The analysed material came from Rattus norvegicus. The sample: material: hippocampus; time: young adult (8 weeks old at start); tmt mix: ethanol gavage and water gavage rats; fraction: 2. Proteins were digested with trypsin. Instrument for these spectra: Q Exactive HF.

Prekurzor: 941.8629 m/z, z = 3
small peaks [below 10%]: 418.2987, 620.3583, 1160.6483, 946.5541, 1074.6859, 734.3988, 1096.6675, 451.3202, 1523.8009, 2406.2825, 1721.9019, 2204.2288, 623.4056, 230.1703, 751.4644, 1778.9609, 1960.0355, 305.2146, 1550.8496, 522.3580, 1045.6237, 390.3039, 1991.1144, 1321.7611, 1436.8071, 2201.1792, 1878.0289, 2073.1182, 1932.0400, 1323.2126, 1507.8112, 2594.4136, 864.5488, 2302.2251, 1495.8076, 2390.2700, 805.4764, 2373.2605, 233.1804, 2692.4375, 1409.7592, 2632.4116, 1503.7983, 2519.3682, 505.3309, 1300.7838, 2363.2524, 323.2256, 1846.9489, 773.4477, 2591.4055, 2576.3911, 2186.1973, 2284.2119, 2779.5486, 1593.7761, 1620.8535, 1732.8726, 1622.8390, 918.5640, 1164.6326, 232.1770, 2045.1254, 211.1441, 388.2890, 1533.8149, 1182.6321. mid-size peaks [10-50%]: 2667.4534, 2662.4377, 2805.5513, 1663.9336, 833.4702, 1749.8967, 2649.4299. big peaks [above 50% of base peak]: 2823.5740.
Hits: no confident match